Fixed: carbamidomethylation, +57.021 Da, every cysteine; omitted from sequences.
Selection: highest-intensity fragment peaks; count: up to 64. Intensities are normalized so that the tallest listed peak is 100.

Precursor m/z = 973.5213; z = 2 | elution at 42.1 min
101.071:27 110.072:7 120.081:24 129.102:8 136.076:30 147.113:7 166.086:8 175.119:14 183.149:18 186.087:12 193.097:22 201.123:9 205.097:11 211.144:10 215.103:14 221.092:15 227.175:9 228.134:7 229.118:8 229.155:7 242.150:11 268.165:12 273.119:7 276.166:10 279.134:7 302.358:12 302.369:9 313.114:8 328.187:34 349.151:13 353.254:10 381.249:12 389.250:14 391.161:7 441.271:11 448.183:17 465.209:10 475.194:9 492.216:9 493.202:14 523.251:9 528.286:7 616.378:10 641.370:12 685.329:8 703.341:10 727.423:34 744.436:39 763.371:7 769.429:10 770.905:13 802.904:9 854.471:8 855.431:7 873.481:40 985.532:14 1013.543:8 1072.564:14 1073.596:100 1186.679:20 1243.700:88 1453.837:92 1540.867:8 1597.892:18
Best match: GYQGSPIGITVEGANILTR (0.99)
Modified residues: none | Formula: C85H140N24O28 | Monoisotopic mass: 1945.0269 Da | Precursor mass error: +0.6 ppm | Share of listed intensity explained: 70% | Cleavages seen: 13 of 18 | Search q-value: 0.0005 | Neutral mass: 1945.028 Da | Residues the ladder does not order: G1-Y2, P6-I7, T10-V11, G13-A14, N15-I16
Peak identities: {"101.071": "imm(Q)", "136.076": "imm(Y)", "175.119": "y1", "183.149": "int. PI-CO", "186.087": "int. QG", "193.097": "a2", "201.123": "int. TV", "211.144": "int. PI", "221.092": "b2", "227.175": "int. IL", "228.134": "int. NI", "229.118": "int. VE", "268.165": "int. PIG", "273.119": "int. QGS", "276.166": "y2", "349.151": "b3", "381.249": "int. PIGI", "389.250": "y3", "465.209": "a5", "475.194": "b5-H2O", "493.202": "b5", "616.378": "y5", "685.329": "b7-H2O", "703.341": "b7", "727.423": "y14++", "744.436": "y7", "854.471": "y17-H2O++", "855.431": "b9-H2O", "873.481": "y8", "1073.596": "y10", "1186.679": "y11", "1243.700": "y12", "1453.837": "y14", "1540.867": "y15", "1597.892": "y16"}

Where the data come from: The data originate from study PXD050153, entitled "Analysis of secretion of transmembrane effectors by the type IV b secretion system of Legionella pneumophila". Material from Legionella pneumophila was analysed. Digestion enzyme: trypsin. MS/MS on Q Exactive, fragmentation by HCD.